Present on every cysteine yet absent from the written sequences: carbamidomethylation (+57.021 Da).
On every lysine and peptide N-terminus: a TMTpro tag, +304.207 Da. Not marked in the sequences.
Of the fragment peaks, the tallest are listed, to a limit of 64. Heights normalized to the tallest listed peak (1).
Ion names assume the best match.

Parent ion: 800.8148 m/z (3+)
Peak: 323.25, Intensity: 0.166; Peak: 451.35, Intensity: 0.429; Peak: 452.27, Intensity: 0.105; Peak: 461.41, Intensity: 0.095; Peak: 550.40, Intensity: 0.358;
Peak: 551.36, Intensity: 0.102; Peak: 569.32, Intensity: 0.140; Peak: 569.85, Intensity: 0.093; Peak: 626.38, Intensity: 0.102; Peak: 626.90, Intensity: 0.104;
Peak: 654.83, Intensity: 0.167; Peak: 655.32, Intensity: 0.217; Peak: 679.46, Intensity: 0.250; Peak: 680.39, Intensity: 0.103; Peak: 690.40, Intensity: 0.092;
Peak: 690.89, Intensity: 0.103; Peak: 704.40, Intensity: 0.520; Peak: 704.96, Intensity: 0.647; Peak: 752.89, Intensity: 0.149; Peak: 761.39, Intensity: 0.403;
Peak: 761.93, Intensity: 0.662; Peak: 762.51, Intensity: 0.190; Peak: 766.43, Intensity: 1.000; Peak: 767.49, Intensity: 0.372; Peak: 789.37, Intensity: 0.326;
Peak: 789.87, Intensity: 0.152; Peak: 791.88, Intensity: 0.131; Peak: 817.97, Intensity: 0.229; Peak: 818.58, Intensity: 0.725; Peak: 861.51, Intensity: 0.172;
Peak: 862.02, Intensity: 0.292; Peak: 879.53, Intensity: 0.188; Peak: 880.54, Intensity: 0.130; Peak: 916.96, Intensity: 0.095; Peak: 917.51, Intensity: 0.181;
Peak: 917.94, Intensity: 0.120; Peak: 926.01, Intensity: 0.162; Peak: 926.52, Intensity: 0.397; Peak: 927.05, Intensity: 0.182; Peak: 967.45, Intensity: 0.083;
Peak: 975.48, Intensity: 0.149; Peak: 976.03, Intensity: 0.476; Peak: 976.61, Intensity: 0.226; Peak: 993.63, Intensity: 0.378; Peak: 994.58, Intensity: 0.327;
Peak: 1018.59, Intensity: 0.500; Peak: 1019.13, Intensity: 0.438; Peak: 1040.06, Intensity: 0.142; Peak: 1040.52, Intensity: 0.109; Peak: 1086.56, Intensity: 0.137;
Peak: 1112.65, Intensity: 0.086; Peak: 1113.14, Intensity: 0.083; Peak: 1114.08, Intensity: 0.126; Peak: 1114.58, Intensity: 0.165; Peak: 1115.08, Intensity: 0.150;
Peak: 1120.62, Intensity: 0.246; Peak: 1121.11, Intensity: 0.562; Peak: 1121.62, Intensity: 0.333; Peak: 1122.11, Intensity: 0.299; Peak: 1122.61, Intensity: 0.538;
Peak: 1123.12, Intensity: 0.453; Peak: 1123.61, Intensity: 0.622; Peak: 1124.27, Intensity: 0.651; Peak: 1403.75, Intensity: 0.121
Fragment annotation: 766.43 y4+, 761.93 b9++, 704.40 b8++, 976.03 b13++, 451.35 y1+, 926.52 b12++, 993.63 y6+, 767.49 y4+ 13C, 550.40 y2+, 679.46 y3+, 1120.62 b5-NH3+, 817.97 b10++, 976.61 y6-NH3+, 655.32 b7++, 879.53 y5+, 917.51 b12-NH3++ or b12-H2O++, 861.51 b11++ or y5-H2O+, 569.32 b5++, 880.54 y5+ 13C, 452.27 y1+ 13C, 680.39 y3+ 13C, 551.36 y2+ 13C, 626.38 b6++, 461.41 b3++
Peptide candidates:
#1 KLASENGVNLSEVK	very high, 99%
Calculated mass: 2399.4206 Da; Mass error: +0.8 ppm; Backbone bonds with an ion: 10 of 13; Protein: Dihydrolipoamide acetyltransferase component of pyruvate dehydrogenase complex (KY5_2166, A0A291Q6W9); Residues: 293-306; Measured neutral mass: 2399.423 Da

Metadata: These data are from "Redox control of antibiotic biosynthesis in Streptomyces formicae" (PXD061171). The sample comes from Streptomyces formicae. Sample conditions: material: whole-cell biomass; medium: SFM agar; time: 5 days growth. The peptides result from digestion with trypsin. Instrument and fragmentation method: Orbitrap Eclipse, CID. Fragment masses are of low resolution, good to about 0.5 m/z.